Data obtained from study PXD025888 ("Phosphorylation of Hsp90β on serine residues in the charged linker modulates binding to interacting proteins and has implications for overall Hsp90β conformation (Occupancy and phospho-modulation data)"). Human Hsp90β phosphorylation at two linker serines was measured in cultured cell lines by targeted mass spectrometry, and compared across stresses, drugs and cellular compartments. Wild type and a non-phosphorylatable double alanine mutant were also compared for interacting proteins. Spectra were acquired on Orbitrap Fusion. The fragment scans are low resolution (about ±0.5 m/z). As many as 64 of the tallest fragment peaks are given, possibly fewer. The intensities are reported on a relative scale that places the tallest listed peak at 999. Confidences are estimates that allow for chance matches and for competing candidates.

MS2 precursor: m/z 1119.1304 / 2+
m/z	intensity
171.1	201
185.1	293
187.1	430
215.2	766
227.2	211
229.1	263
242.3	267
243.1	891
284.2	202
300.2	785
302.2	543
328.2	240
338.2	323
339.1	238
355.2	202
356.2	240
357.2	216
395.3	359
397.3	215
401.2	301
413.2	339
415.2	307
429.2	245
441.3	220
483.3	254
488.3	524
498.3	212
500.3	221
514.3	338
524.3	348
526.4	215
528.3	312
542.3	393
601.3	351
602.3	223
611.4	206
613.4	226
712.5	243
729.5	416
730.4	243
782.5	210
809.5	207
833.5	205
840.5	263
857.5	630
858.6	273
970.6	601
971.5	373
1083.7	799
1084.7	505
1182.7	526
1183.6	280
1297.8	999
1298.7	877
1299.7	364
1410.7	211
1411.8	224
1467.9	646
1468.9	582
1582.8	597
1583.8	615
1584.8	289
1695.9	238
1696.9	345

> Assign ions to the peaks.
y2 at 302.2; y3 at 401.2; y4 at 488.3; y5 at 601.3; y6 at 729.5; y7 at 857.5; y8 at 970.6; y9 at 1083.7; y10 at 1182.7; y11 at 1297.8; y12 at 1410.7; y13 at 1467.9; y14 at 1582.8; y15 at 1695.9; b2 at 243.1; b3 at 356.2; b4 at 413.2; b5 at 542.3; y2-H2O at 284.2; y6-NH3 at 712.5; y7-NH3 at 840.5; b3-H2O at 338.2; b4-H2O at 395.3; b5-H2O at 524.3; b8-H2O at 809.5; a2 at 215.2; a3 at 328.2; a5 at 514.3; y6 13C at 730.4; y7 13C at 858.6; y8 13C at 971.5; y9 13C at 1084.7; y10 13C at 1183.6; y11 13C at 1298.7; y12 13C at 1411.8; y13 13C at 1468.9; y14 13C at 1583.8

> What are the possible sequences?
ELLGELDGIDVLLQQLSVFK[Label:13C(6)15N(2)] - 0.99

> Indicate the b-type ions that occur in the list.
b2, b3, b4 and b5.

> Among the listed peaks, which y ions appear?
y2, y3, y4, y5, y6, y7, y8, y9, y10, y11, y12, y13, y14 and y15.

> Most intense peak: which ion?
The identity of the m/z 1297.8 peak is y11: the last 11 residues (DVLLQQLSVFK), charge 1+.